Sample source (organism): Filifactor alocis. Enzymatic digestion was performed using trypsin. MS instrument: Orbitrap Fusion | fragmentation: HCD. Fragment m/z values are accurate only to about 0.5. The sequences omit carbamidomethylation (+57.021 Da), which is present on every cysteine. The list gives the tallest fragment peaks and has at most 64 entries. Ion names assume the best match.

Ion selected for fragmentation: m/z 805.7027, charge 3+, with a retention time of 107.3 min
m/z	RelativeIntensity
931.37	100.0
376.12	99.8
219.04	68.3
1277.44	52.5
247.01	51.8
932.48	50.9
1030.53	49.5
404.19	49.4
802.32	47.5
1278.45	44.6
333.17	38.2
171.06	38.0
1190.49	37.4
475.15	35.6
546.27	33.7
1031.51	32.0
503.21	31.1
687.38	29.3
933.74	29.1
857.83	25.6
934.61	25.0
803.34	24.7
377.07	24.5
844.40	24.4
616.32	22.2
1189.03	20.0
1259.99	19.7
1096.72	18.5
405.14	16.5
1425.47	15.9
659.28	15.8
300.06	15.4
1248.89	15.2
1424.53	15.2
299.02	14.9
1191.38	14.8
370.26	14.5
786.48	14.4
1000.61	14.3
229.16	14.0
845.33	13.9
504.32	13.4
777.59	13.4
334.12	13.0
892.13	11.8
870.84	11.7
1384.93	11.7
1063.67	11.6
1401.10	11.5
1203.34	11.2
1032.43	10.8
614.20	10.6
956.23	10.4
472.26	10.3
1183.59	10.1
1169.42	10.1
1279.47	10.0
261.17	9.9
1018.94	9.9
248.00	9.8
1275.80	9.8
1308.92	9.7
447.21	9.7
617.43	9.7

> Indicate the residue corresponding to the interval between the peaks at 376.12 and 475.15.
The difference is 99.03, which corresponds to valine (V), residue mass 99.07.

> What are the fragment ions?
* 333.17 = y3 +GEK
* 404.19 = y4 +A
* 503.21 = y5 +V
* 616.32 = y6 +L
* 687.38 = y7 +A
* 802.32 = y8 +D
* 931.37 = y9 +E
* 1030.53 = y10 +V
* 1190.49 = y11 +C
* 1277.44 = y12 +S
* 1424.53 = y13 +M[+15.9949]
* 786.48 = y14++ +F
* 247.01 = b2 +DM
* 376.12 = b3 +E
* 475.15 = b4 +V
* 546.27 = b5 +A
* 659.28 = b6 +L
* 844.40 = b8 +NA
* 219.04 = a2
* 377.07 = b3 isotope
* 405.14 = y4 isotope
* 504.32 = y5 isotope
* 617.43 = y6 isotope
* 803.34 = y8 isotope
* 845.33 = b8 isotope
* 932.48 = y9 isotope
* 1031.51 = y10 isotope
* 1191.38 = y11 isotope
* 1278.45 = y12 isotope
* 1425.47 = y13 isotope

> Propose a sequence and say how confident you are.
DMEVALNAFM[+15.9949]SCVEDALVAGEK
Confidence: 0.99

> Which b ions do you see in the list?
b2, b3, b4, b5, b6 and b8.

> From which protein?
DNA-binding protein HU (hup, D6GS02), residues 20 to 41.

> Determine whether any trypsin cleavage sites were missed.
None.